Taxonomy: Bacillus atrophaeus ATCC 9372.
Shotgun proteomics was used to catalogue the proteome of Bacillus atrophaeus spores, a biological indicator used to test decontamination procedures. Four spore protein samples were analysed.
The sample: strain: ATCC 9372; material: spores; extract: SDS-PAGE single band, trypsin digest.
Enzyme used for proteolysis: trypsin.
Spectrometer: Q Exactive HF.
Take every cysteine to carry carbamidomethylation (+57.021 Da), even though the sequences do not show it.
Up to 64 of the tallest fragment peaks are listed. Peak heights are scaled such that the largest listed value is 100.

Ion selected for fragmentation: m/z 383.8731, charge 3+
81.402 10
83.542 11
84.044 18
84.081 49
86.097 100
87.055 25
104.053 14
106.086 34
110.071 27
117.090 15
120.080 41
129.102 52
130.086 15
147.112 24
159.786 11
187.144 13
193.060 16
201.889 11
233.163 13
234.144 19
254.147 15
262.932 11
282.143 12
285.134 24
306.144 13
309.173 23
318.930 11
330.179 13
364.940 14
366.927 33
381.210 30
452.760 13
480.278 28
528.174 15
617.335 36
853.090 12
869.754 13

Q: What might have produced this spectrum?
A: NGTLFHVFSK [99%]

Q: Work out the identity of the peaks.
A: 147.112 = y1 | 234.144 = y2 | 381.210 = y3 | 480.278 = y4 | 617.335 = y5 | 309.173 = y5++ | 129.102 = y1-H2O | 130.086 = y1-NH3 | 87.055 = a1 | 285.134 = internal FH | 84.081 = K-NH3 immonium | 86.097 = L/I immonium | 110.071 = H immonium | 120.080 = F immonium

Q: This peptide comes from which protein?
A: L-aspartate/L-glutamate permease (BATR1942_15180, A0ABN3ZE36), residues 323 to 332.

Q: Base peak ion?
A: Peak at m/z 86.097, assigned L/I immonium: the immonium ion of leucine or isoleucine.

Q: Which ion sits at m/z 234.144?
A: It is y2 at m/z 234.144: the last 2 residues (SK), charge 1+.

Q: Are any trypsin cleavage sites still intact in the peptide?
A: The peptide contains none.